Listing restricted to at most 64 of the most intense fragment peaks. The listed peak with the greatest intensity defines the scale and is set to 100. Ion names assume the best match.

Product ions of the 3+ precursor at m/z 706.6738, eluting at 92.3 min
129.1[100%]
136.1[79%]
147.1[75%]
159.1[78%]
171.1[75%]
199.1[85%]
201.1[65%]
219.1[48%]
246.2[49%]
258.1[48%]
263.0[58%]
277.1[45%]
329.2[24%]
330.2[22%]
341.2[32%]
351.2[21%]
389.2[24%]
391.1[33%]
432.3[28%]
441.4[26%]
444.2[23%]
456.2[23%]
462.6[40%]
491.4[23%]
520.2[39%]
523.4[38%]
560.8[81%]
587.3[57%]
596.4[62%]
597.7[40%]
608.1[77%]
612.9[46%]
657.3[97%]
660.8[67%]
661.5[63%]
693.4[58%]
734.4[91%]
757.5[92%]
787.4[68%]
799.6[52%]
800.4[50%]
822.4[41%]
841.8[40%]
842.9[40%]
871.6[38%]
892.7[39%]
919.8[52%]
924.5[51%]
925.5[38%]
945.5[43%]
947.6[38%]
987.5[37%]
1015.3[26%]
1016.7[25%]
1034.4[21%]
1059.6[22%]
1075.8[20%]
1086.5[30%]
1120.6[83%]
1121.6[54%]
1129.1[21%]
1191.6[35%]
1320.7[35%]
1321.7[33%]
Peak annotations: 147.1 is y(1) +K; 246.2 is y(2) +V; 432.3 is y(3) +W; 787.4 is y(6) +LEL; 924.5 is y(7) +H; 1120.6 is y(9) +PV; 560.8 is y(9)++; 1191.6 is y(10) +A; 596.4 is y(10)++; 1320.7 is y(11) +E; 660.8 is y(11)++; 734.4 is y(12)++ +F; 263.0 is b(2) +DM(+15.99); 391.1 is b(3) +Q; 520.2 is b(4) +E; 129.1 is y(1)-H2O; 159.1 is W immonium; 925.5 is y(7) iso1; 1121.6 is y(9) iso1; 1321.7 is y(11) iso1
Proposed peptides:
* DM(+15.99)QEMFEAPVHLELWVK - 99%
Modified residues: oxidation on M2 | Formula: C96H144N22O28S2 | Calculated monoisotopic mass: 2116.9962 Da | Precursor mass error: +1.6 ppm | Cleavages seen: 12 of 16 | Precursor neutral mass: 2117.000 Da | Order not shown by the fragments: D1-M2, P9-V10, L12-L14

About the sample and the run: Proteins were digested with trypsin. The mass spectrometer used was Orbitrap Fusion, with HCD as the fragmentation method. Fragment m/z values are accurate only to about 0.5.